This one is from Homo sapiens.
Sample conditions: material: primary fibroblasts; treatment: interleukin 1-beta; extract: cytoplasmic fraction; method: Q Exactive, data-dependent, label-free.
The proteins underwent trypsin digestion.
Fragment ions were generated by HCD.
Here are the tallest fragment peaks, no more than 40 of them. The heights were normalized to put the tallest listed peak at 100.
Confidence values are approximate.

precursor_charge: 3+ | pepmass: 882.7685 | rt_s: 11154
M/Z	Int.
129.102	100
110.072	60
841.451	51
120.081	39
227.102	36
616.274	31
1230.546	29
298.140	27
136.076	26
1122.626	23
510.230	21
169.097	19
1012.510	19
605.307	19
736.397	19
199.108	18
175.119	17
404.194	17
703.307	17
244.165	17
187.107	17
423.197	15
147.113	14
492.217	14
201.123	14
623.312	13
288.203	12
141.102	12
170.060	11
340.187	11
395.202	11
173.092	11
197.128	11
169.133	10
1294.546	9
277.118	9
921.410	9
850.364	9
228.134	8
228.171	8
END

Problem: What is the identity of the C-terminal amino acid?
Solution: That is lysine (K).

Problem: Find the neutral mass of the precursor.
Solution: 2645.284 Da, i.e. (m/z − 1.00728) × 3.

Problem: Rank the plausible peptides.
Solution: DVAHSIIFEVKLPEM[Oxidation]AFSPDC[Carbamidomethyl]PK
Conf.: secure

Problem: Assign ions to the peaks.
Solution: 110.072 is Imm-H | 120.081 is Imm-F | 129.102 is y1-H2O | 147.113 is y1 | 187.107 is a2 | 199.108 is int PE-CO | 201.123 is int SI | 227.102 is int PE | 228.171 is int VK | 244.165 is y2 | 277.118 is int FE | 340.187 is int LPE | 395.202 is a4 | 404.194 is y3 | 423.197 is b4 | 492.217 is b5-H2O | 510.230 is b5 | 605.307 is b6-H2O | 616.274 is y5 | 623.312 is b6 | 703.307 is y6 | 736.397 is b7 | 921.410 is y8 | 1012.510 is b9 | 1230.546 is y11-CH4SO | 1294.546 is y11

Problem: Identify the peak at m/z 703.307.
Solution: m/z 703.307 is y6: the last 6 residues (SPDCPK), charge 1+.